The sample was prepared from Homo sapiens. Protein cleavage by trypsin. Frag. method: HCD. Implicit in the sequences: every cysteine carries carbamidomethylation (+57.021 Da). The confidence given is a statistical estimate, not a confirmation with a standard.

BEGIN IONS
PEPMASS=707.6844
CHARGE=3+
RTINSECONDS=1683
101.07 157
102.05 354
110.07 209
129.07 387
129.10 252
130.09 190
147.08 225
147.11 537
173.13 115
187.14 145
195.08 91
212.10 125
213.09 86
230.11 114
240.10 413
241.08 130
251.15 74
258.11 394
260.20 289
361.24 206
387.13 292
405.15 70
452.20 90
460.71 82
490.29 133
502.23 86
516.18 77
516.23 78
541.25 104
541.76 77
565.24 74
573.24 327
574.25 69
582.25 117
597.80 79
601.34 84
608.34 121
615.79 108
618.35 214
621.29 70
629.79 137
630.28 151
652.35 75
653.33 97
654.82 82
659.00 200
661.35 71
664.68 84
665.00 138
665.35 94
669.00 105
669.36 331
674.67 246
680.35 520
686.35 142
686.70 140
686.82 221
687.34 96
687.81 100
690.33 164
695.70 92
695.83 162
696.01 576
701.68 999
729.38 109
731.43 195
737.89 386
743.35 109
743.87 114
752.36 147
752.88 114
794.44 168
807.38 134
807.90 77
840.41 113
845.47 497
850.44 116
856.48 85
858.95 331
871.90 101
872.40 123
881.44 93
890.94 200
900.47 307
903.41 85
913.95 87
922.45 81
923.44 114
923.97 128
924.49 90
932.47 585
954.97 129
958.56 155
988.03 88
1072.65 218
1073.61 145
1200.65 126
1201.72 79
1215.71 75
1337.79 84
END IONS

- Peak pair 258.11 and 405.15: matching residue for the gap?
  For a gap of 147.04, the match is methionine (M) with oxidation, with residue mass 147.04.

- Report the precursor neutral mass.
  Applying (m/z − 1.00728) × 3 yields 2120.031 Da.

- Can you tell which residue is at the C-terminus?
  Lysine, written K.

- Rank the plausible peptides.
  EQM[+15.9949]ELHHQNLNLQETLK
Posterior probability: 0.99

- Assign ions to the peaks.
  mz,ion
101.07,immonium Q
102.05,a1
110.07,immonium H
129.10,y1-H2O
130.09,y1-NH3
147.11,y1
230.11,a2
240.10,b2-H2O
241.08,b2-NH3
251.15,int(LH)
258.11,b2
260.20,y2
361.24,y3
387.13,b3-H2O
405.15,b3
452.20,b7-H2O^2+
490.29,y4
516.18,b4-H2O
573.24,b9-H2O^2+
582.25,b9^2+
618.35,y5
629.79,b10-H2O^2+
630.28,b10-H2O^2+ 13C
669.36,y11^2+
686.35,precursor-CH4SO^3+
701.68,precursor-H2O^3+
729.38,y12-NH3^2+
731.43,y6
737.89,y12^2+
743.35,b12-H2O^2+
752.36,b12^2+
794.44,y13^2+
807.38,b13-H2O^2+
845.47,y7
850.44,y14-NH3^2+
858.95,y14^2+
871.90,b14-H2O^2+
872.40,b14-H2O^2+ 13C
900.47,y15-CH4SO^2+
923.97,y15-NH3^2+
932.47,y15^2+
958.56,y8
1200.65,y10

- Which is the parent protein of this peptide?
  Oxidized low-density lipoprotein receptor 1 (OLR1, P78380), residues 119 to 135.

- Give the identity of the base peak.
  At m/z 701.68: precursor-H2O^3+, corresponding to the whole peptide after loss of water.

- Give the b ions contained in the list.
  b2, b3, b9 and b12.

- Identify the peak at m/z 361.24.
  m/z 361.24 = y3; the last 3 residues (TLK), charge 1+.